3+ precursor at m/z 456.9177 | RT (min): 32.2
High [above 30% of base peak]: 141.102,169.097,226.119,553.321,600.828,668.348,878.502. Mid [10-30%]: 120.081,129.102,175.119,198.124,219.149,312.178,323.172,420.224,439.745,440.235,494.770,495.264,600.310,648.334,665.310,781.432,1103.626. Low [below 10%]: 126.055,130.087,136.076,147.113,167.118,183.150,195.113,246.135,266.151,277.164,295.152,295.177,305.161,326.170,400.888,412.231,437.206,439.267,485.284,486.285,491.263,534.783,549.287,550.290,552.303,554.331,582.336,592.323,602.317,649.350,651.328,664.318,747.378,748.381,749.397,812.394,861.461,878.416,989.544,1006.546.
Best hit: APPPQPLDLQHR
Match probability: 0.99
Mass error: +0.2 ppm
Source protein: Basement membrane-specific heparan sulfate proteoglycan core protein (HSPG2, P98160)
Organism: Homo sapiens
Neutral mass: 1367.731 Da
Ions assigned:
141.102 → a(2)
600.828 → y(10)^2+
226.119 → internal PQ
169.097 → b(2)
553.321 → y(4)
668.348 → y(5)
175.119 → y(1)
420.224 → internal PPPQ
323.172 → internal PPQ
439.745 → y(7)^2+
494.770 → y(8)-H2O^2+
440.235 → y(3)
198.124 → internal PQ-CO
495.264 → y(8)-NH3^2+
312.178 → y(2)
781.432 → y(6)
648.334 → internal PPQPLD
552.303 → y(9)^2+
195.113 → internal PP
491.263 → b(5)
861.461 → y(7)-NH3
1006.546 → y(8)
400.888 → y(10)^3+
326.170 → internal PLD
167.118 → internal PP-CO
266.151 → b(3)
295.152 → y(2)-NH3
277.164 → y(4)^2+
649.350 → y(11)^2+

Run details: The sample is from Homo sapiens. The sample: clinical group: histologically normal; time: fetal; material: gut; extract: basic reversed-phase peptide fractionation; method: basic reversed-phase fractionation, LTQ Orbitrap Elite; fraction: 02. The fragments were produced by HCD.